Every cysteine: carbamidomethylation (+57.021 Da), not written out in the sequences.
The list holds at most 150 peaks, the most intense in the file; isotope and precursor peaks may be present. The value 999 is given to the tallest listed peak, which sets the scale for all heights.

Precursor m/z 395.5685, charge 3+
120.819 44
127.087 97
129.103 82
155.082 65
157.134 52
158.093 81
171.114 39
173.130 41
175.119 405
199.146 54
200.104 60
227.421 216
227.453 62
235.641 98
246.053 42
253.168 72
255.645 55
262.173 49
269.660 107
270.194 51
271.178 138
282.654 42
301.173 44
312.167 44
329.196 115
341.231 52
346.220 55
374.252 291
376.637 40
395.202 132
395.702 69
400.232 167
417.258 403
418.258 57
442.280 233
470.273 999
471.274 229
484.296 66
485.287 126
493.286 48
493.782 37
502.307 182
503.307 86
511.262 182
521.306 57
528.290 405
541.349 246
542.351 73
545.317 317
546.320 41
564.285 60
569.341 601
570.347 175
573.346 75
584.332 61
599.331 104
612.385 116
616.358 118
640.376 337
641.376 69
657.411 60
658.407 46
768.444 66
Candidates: {"LRAEVAQAK(+43.01)R": "probable"}
Chemical formula: C49H89N19O15
Calculated mass: 1183.6786 Da
Precursor mass error: +4.3 ppm
Explained intensity: 68%
Precursor neutral mass: 1183.684 Da
Order not fixed by the main ion series: L1-R2
Fragment ions:
127.087,b(2)-NH3++
158.093,y(1)-NH3
171.114,int VA
175.119,y(1)
200.104,int AQ
235.641,b(4)++
253.168,b(2)-NH3
270.194,b(2)
329.196,y(2)-NH3
341.231,b(3)
346.220,y(2)
400.232,y(3)-NH3
417.258,y(3)
418.258,y(3) iso1
442.280,a(4)
470.273,b(4)
471.274,b(4) iso1
528.290,y(4)-NH3
541.349,a(5)
542.351,a(5) iso1
545.317,y(4)
546.320,y(4) iso1
569.341,b(5)
570.347,b(5) iso1
599.331,y(5)-NH3
612.385,a(6)
616.358,y(5)
640.376,b(6)
641.376,b(6) iso1
768.444,b(7)

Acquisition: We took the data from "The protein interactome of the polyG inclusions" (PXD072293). Species: Homo sapiens. Sample conditions: strain: HEK293T; material: cells; genotype: nuclear polyG-EGFP overexpression; treatment: transfection with polyG-EGFP plasmid; time: 48 hours post transfection; extract: purified sarcosyl-insoluble inclusion fraction. The digest was prepared with trypsin. Instrument: timsTOF Pro; fragmentation: HCD.